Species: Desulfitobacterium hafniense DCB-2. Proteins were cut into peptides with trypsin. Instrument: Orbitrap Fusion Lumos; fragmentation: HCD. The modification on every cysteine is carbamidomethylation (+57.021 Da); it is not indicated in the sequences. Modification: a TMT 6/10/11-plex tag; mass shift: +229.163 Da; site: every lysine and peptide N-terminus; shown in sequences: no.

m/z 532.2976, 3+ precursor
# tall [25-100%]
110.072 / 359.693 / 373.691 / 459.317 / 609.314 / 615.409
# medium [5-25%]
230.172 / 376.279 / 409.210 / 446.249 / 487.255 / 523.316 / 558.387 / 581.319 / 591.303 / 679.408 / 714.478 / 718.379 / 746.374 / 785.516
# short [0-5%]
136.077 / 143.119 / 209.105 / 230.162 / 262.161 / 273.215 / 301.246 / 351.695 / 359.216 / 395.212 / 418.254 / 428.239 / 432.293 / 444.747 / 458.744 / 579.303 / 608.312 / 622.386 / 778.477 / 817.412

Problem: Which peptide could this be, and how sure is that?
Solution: ESYHAVGVM[Oxidation]K
Match probability: 0.99
Other candidates: none

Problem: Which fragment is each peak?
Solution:
b3 609.314
b4 2+ 373.691
imm(H) 110.072
y4-CH4SO 615.409
y2-CH4SO 459.317
a3 581.319
b5 2+ 409.210
b2 446.249
y5-CH4SO 714.478
y1 376.279
whole tag 230.172
y4 679.408
b4 746.374
y2 523.316
y3-CH4SO 558.387
y6-CH4SO 785.516
b3-H2O 591.303
a4 718.379
b7 2+ 487.255
b1 359.216
b5 817.412
y5 778.477
a2 418.254
b6 2+ 458.744
imm(Y) 136.077
y3 622.386
y2-CH4SO 2+ 230.162
internal HA 209.105
b2-H2O 428.239
y2 2+ 262.161

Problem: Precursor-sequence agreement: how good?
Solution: +7.5 ppm, based on a calculated m/z of 532.2936.

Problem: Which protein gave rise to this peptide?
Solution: Methyl-accepting chemotaxis sensory transducer with Cache sensor (Dhaf_1328, B8G266), residues 540 to 549.